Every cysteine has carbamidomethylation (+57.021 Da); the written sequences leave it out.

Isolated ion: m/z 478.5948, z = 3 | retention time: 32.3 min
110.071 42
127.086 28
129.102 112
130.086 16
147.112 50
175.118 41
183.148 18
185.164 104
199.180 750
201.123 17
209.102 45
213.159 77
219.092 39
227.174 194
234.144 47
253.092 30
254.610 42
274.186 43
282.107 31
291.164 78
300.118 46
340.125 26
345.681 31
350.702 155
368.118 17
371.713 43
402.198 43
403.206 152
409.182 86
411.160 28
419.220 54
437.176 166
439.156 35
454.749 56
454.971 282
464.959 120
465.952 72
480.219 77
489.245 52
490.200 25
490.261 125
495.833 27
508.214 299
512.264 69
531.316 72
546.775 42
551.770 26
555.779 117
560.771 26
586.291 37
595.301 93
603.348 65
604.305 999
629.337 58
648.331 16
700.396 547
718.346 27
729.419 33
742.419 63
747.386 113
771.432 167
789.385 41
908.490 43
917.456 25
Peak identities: 110.07 imm H; 129.10 y1-18; 130.09 y1-17; 147.11 y1; 199.18 a2; 209.10 int(HA); 227.17 b2; 234.14 y2; 253.09 int(DH); 282.11 int(PSD-18); 291.16 y3; 300.12 int(PSD); 340.13 int(SDH); 350.70 y7^2+; 402.20 y4-17; 403.21 y12^3+; 411.16 int(SDHA); 419.22 y4; 437.18 int(PSDH); 454.75 y9^2+; 490.26 y5; 508.21 int(PSDHA); 512.26 y10^2+; 546.78 y11-18^2+; 555.78 y11^2+; 595.30 y12-18^2+; 603.35 y6; 604.31 y12^2+; 700.40 y7; 771.43 y8; 908.49 y9
Shortlist:
  LIPSDHAPLAQGSK | secure
Theoretical neutral mass: 1432.7674 Da | Mass error: -3.4 ppm | Matched intensity: 72% | Protein match: RUN domain-containing protein 3A (RUNDC3A, Q59EK9) | Protein's organism: Homo sapiens | Neutral mass: 1432.763 Da | Residues whose order the peaks leave open: none

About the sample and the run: Species sampled: Homo sapiens. Ions fragmented via HCD.